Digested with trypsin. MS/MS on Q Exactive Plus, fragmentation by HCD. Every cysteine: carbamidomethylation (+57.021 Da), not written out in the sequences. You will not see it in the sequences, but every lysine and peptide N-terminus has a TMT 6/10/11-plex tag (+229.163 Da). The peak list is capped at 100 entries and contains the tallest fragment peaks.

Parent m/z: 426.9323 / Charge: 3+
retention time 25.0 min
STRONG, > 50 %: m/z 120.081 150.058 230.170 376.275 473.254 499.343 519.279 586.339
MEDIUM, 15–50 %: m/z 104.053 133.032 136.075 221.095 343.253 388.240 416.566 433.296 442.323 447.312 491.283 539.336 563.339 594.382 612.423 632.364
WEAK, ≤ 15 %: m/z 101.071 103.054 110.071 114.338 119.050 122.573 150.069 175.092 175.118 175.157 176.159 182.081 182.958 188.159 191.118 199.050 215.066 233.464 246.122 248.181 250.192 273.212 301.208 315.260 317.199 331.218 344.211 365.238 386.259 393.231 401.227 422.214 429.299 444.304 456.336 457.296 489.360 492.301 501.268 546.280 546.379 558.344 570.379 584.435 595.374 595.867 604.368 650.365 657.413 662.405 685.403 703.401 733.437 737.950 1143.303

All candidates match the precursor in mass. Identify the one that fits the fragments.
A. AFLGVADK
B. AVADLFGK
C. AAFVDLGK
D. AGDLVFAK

Pick D, AGDLVFAK. The b and y ions that match come to 2 for A, 4 for B, 4 for C and 7 for D.

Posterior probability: 0.98
Annotation:
473.25: b3
120.08: imm. F
376.28: y1
230.17: cleaved tag
586.34: b4
447.31: y2
594.38: y3
685.40: b5
301.21: b1
558.34: a4
273.21: a1
657.41: a5
429.30: y2-H2O